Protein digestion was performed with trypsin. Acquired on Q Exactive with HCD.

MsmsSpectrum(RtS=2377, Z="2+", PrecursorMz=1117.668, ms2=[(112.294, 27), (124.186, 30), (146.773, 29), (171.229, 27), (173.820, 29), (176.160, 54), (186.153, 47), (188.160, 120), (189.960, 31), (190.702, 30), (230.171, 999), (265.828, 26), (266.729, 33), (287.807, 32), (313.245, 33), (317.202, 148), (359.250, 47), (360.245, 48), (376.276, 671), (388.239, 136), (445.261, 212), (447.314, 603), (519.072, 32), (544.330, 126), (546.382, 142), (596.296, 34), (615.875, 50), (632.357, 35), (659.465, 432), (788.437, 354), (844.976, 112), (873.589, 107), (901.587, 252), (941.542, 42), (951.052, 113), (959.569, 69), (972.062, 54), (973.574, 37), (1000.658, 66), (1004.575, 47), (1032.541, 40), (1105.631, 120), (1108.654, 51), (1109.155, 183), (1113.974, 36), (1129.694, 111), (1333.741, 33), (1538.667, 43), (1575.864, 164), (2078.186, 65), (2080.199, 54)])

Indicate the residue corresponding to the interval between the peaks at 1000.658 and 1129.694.
The spacing of 129.036 matches glutamate (E), whose residue mass is 129.043.

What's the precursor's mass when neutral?
Using (m/z − 1.00728) × 2, the mass is 2233.321 Da.

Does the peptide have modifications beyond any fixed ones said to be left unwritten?
Affirmative: a TMT 6/10/11-plex tag on the N-terminus, a TMT 6/10/11-plex tag on K5 and a TMT 6/10/11-plex tag on K15.

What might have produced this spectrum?
[+229.1629]-SAGVK[+229.1629]VETTEDLVAK[+229.1629]
Est. probability: 0.99
Could also be: none

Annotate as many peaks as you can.
376.276: y1; 447.314: y2; 546.382: y3; 659.465: y4; 1004.575: y7; 1105.631: y8; 1333.741: y10; 959.569: y14 2+; 317.202: b1; 388.239: b2; 445.261: b3; 544.330: b4; 901.587: b5; 1000.658: b6; 1129.694: b7; 615.875: b8 2+; 1575.864: b11; 788.437: b11 2+; 844.976: b12 2+; 359.250: y1-NH3; 951.052: y14-NH3 2+; 360.245: a2; 873.589: a5; 1108.654: precursor-H2O 2+; 1109.155: precursor-NH3 2+; 230.171: cleaved tag